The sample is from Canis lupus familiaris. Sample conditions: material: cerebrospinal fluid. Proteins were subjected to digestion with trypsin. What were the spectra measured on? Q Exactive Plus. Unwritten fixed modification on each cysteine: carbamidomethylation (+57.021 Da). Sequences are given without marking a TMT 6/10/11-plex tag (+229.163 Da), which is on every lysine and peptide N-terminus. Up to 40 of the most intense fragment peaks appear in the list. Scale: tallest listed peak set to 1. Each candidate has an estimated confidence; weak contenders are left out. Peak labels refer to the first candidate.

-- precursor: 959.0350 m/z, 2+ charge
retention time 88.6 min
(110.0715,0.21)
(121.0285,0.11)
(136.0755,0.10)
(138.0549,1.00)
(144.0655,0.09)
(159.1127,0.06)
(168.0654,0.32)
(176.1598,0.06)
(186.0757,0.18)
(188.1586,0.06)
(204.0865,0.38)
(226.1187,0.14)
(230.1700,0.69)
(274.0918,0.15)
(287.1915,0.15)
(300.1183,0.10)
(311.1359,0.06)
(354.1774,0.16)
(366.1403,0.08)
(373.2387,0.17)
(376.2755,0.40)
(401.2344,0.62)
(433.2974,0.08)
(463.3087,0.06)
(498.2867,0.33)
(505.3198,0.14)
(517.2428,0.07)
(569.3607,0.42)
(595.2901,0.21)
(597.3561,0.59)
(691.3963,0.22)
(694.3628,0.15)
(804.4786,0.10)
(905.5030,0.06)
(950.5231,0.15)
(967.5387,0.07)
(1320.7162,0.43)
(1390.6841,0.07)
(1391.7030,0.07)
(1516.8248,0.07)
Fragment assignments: 376.2755 = y1; 505.3198 = y2; 691.3963 = y3; 804.4786 = y4; 967.5387 = y5; 1320.7162 = y8; 1516.8248 = y10; 287.1915 = b1; 401.2344 = b2; 498.2867 = b3; 597.3561 = b4; 950.5231 = b7; 373.2387 = a2; 569.3607 = a4; 226.1187 = int PQ; 354.1774 = int PQQ; 517.2428 = int PQQY; 136.0755 = imm. Y; 230.1700 = intact tag
Best hit: GNPVPQQYLWEK - 99%
Modified residues: only the fixed ones
Formula: C84[13C]8H139N19[15N]2O23
Precursor error: -0.4 ppm
Explained intensity: 59%
Bonds covered: 9 of 11
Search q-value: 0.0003